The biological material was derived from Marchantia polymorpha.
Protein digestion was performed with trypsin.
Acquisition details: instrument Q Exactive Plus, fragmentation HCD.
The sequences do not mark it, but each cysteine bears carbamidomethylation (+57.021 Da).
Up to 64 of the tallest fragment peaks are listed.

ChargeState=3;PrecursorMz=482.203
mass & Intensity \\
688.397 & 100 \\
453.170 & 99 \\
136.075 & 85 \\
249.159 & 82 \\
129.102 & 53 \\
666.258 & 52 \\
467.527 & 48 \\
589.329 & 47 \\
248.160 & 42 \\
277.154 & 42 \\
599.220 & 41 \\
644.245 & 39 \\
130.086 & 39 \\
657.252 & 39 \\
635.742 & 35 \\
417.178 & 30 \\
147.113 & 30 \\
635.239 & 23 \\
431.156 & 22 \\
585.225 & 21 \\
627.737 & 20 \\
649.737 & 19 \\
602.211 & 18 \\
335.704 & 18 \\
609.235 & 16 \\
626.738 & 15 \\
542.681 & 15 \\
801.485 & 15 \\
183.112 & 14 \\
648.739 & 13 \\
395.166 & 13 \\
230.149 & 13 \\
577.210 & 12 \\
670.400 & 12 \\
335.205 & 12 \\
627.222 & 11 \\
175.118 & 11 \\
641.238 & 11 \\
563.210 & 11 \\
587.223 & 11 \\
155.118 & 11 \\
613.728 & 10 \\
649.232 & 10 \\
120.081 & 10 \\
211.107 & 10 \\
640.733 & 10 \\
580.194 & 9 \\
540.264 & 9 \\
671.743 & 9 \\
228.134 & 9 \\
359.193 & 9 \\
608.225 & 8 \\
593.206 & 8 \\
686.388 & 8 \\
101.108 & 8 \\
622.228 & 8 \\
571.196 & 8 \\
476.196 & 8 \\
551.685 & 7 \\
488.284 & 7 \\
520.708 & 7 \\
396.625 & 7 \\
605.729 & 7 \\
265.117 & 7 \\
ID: LNYYTPDYETK with a calcium ion in place of two protons (+37.947 Da); the site is not settled 0.90
Fragment assignments: imm. K 101.108 | y1-H2O 129.102 | y1-NH3 130.086 | imm. Y 136.075 | y1 147.113 | b2-NH3 211.107 | b2 228.134 | y2-H2O 230.149 | y2 248.160 | y3-H2O 359.193 | precursor-H2O^3 476.196 | y4 540.264 | y9^2 609.235 | y10-H2O^2 657.252 | y10^2 666.258